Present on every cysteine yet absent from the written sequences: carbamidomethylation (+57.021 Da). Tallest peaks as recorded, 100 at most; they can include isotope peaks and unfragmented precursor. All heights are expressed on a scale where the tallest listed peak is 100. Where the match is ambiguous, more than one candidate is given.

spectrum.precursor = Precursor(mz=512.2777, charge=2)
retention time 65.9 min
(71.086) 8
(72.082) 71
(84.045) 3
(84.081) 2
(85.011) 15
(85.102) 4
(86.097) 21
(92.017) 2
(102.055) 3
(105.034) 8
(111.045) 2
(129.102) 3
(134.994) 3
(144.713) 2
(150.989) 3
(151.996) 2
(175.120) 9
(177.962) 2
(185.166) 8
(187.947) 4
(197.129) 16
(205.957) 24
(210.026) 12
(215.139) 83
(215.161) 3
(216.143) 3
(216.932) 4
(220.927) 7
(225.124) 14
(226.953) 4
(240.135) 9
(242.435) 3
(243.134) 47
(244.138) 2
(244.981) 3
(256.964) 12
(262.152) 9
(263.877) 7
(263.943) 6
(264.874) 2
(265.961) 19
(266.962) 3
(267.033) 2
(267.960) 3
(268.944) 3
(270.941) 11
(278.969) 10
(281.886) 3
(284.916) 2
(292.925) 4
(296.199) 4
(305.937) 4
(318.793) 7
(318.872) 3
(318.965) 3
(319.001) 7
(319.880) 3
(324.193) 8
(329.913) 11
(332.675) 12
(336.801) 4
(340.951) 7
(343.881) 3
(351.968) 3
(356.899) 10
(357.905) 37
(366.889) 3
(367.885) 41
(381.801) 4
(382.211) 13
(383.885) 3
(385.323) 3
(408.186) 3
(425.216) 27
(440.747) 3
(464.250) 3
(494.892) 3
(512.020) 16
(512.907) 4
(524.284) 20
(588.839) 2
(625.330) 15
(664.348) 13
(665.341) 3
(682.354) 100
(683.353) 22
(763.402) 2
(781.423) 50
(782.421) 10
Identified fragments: y1 175.120 | y2 262.152 | y3 425.216 | y4 524.284 | y5 625.330 | y6 682.354 | y7 781.423 | b2 243.134 | y3-NH3 408.186 | y6-H2O 664.348 | y6-H2O++ 332.675 | y7-H2O++ 382.211 | b2-H2O 225.124 | b3-H2O 324.193 | a1 102.055 | a2 215.139 | imm(V) 72.082 | imm(E-H2O) 84.045 | imm(L/I) 86.097 | a2 isotope 216.143 | b2 isotope 244.138 | y6 isotope 683.353 | y7 isotope 782.421
Suggested sequence: ELVGTVYSR
Probability: 99%
PTMs: none; Calculated mass: 1022.5397 Da; Precursor mass error: +1.2 ppm; Matched intensity: 56%; Protein's organism: Trypanosoma cruzi

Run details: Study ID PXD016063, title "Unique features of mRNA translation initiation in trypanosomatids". Organisms in this study: Leishmania tarentolae and Trypanosoma cruzi strain CL Brener. Proteins were digested with trypsin. MS/MS acquired on Q Exactive.